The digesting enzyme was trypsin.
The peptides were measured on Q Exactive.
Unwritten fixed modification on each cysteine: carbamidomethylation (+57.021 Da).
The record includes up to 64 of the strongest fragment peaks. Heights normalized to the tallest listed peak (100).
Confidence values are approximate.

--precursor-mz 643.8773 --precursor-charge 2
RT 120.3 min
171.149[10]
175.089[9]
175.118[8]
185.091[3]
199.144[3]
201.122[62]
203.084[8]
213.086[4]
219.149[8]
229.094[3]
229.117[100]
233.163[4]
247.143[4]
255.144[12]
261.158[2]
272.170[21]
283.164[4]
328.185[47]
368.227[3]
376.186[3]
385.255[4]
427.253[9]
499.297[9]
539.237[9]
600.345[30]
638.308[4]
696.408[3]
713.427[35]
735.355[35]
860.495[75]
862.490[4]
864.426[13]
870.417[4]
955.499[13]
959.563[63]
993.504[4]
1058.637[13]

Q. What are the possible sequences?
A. DLVVFLTNLPR
Reliability: 99%

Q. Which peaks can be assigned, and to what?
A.
  175.118 y1
  272.170 y2
  385.255 y3
  499.297 y4
  600.345 y5
  713.427 y6
  860.495 y7
  959.563 y8
  1058.637 y9
  229.117 b2
  328.185 b3
  427.253 b4
  255.144 y2-17
  368.227 y3-17
  696.408 y6-17
  201.122 a2
  171.149 int VV-28
  199.144 int VV
  219.149 int VF-28
  233.163 int FL-28
  247.143 int VF
  261.158 int FL